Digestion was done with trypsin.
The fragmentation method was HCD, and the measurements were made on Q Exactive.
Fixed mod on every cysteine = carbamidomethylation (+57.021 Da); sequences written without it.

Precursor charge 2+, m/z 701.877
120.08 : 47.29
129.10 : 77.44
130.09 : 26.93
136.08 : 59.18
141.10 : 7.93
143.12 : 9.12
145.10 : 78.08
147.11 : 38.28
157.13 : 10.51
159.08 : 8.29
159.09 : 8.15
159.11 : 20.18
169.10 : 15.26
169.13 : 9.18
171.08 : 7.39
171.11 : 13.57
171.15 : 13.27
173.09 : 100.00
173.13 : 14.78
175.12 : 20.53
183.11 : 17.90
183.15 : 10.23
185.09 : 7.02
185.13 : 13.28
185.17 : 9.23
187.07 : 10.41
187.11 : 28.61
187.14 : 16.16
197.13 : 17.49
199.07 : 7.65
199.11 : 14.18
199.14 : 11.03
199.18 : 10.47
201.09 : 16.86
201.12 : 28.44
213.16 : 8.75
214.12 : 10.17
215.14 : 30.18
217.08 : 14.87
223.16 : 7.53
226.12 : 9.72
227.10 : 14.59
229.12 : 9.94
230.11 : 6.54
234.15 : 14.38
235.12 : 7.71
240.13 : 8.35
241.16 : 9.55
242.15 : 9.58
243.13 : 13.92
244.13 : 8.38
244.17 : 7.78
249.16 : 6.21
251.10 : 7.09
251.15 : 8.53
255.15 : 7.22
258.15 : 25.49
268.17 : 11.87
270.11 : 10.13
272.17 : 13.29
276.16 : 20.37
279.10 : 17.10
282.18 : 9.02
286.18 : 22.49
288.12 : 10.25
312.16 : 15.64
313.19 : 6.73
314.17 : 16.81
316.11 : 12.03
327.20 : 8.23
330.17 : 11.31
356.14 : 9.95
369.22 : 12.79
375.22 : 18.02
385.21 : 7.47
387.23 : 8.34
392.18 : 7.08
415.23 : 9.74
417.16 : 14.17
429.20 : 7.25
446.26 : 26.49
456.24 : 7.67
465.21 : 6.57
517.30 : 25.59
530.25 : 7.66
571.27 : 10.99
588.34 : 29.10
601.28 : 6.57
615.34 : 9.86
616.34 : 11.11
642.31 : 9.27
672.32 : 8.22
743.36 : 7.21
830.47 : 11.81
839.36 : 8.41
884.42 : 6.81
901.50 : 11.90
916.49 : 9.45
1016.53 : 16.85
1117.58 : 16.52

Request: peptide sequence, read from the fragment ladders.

The neutral mass of the precursor (m/z 701.877, 2+) is 1401.739 Da.

y ions: C-terminus first, starting mass water plus a proton (19.018):
y1 147.11: +128.09 = K
y2 276.16: +129.05 = E
y3 375.22: +99.06 = V
y4 446.26: +71.04 = A
y5 517.30: +71.04 = A
y6 588.34: +71.04 = A
y8 830.47: +242.13 = a gap consistent with E + L/I, or K + N
y9 901.50: +71.03 = A
y10 1016.53: +115.03 = D
y11 1117.58: +101.05 = T
Between the last y ion and the whole peptide (MH+): 285.17 = a gap consistent with V + W

Start at 1.007 (a proton) and follow the b series from the N-terminus:
b2 173.09: +172.08 = a gap consistent with A + T
b3 286.18: +113.09 = L/I
b4 387.23: +101.05 = T

From these steps alone: {172.08}LTDA{242.13}AAAVEK. Any L could be I.

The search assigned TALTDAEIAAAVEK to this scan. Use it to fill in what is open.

The gap of 172.08 is TA, calculated 172.085.
The gap of 242.13 is EI, calculated 242.127.
The whole peptide comes to 1401.735 Da, against 1401.739 measured.

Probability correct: 99%
Assigned peaks:
y1-18: 129.10
y1-17: 130.09
a2: 145.10
y1: 147.11
b2: 173.09
internal AAA: 214.12
internal AAV: 242.15
y2-18: 258.15
b3-18: 268.17
internal TDA-18: 270.11
y2: 276.16
b3: 286.18
internal TDA: 288.12
internal LTD-18: 312.16
internal AAAV: 313.19
internal AEI: 314.17
internal DAE: 316.11
internal IAAA: 327.20
internal LTD: 330.17
b4-18: 369.22
y3: 375.22
internal AEIA: 385.21
b4: 387.23
internal TDAE: 417.16
internal DAEI: 429.20
y4: 446.26
y5: 517.30
y6: 588.34
y8: 830.47
y9: 901.50
y10: 1016.53
y11: 1117.58